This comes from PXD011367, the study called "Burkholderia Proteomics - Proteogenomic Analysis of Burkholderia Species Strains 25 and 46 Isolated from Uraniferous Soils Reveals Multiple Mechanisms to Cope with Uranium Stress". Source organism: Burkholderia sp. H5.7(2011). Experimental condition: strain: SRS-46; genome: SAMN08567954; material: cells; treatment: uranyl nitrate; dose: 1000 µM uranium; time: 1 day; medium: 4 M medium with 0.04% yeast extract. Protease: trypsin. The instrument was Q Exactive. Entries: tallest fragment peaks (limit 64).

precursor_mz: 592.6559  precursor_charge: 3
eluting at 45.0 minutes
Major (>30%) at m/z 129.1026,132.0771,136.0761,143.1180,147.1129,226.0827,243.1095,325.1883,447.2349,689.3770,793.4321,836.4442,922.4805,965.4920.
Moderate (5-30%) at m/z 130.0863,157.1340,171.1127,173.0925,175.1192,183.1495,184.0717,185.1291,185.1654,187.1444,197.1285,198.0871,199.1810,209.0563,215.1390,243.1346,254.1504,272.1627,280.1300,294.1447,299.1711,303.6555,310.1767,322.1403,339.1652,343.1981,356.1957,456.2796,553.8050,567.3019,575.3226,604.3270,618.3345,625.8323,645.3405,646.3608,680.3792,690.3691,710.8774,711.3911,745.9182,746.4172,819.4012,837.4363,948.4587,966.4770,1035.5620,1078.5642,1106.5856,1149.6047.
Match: not identified
Measured neutral mass: 1774.946 Da